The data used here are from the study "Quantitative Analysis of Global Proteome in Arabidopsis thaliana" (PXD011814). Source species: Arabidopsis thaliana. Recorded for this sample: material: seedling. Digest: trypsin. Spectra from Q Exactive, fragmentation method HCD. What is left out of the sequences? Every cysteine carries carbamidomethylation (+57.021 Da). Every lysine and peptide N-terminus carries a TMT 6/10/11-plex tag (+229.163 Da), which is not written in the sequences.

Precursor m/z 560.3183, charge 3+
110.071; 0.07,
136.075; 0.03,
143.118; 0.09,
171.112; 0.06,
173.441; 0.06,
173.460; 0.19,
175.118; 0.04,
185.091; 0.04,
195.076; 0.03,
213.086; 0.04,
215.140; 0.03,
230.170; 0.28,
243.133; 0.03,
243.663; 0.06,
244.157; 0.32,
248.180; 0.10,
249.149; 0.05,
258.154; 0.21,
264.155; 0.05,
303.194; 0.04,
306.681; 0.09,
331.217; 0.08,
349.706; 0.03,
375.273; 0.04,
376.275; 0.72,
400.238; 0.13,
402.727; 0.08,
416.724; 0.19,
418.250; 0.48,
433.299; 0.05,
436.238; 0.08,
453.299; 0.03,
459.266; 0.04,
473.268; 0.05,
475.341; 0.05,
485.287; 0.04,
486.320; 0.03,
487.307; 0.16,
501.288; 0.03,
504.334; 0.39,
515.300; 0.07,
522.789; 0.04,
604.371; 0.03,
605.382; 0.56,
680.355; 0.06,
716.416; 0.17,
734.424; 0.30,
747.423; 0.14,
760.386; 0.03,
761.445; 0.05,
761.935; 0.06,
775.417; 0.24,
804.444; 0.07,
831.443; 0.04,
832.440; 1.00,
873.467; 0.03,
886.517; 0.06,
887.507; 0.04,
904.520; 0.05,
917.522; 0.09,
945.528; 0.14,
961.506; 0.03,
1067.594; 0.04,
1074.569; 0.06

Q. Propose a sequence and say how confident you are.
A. TSPPYGLETQK
Confidence: 99%
Alternative assignments: nothing close

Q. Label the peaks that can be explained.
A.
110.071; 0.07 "n/a",
136.075; 0.03 "Imm-Y",
143.118; 0.09 "int(GL-CO)",
171.112; 0.06 "int(GL)",
173.441; 0.06 "n/a",
173.460; 0.19 "n/a",
175.118; 0.04 "n/a",
185.091; 0.04 "int(SP)",
195.076; 0.03 "n/a",
213.086; 0.04 "n/a",
215.140; 0.03 "int(LE-CO)",
230.170; 0.28 "intact tag",
243.133; 0.03 "int(LE)",
243.663; 0.06 "n/a",
244.157; 0.32 "y2-NH3 2+",
248.180; 0.10 "n/a",
249.149; 0.05 "n/a",
258.154; 0.21 "n/a",
264.155; 0.05 "n/a",
303.194; 0.04 "y3 2+",
306.681; 0.09 "n/a",
331.217; 0.08 "b1",
349.706; 0.03 "n/a",
375.273; 0.04 "n/a",
376.275; 0.72 "y1",
400.238; 0.13 "b2-H2O",
402.727; 0.08 "n/a",
416.724; 0.19 "n/a",
418.250; 0.48 "b2",
433.299; 0.05 "n/a",
436.238; 0.08 "n/a",
453.299; 0.03 "n/a",
459.266; 0.04 "n/a",
473.268; 0.05 "n/a",
475.341; 0.05 "n/a",
485.287; 0.04 "n/a",
486.320; 0.03 "y2-H2O",
487.307; 0.16 "a3",
501.288; 0.03 "n/a",
504.334; 0.39 "y2",
515.300; 0.07 "b3",
522.789; 0.04 "n/a",
604.371; 0.03 "n/a",
605.382; 0.56 "y3",
680.355; 0.06 "n/a",
716.416; 0.17 "y4-H2O",
734.424; 0.30 "y4",
747.423; 0.14 "a5",
760.386; 0.03 "n/a",
761.445; 0.05 "n/a",
761.935; 0.06 "n/a",
775.417; 0.24 "b5",
804.444; 0.07 "a6",
831.443; 0.04 "n/a",
832.440; 1.00 "b6",
873.467; 0.03 "n/a",
886.517; 0.06 "y6-H2O",
887.507; 0.04 "y6-NH3",
904.520; 0.05 "y6",
917.522; 0.09 "a7",
945.528; 0.14 "b7",
961.506; 0.03 "n/a",
1067.594; 0.04 "y7",
1074.569; 0.06 "b8"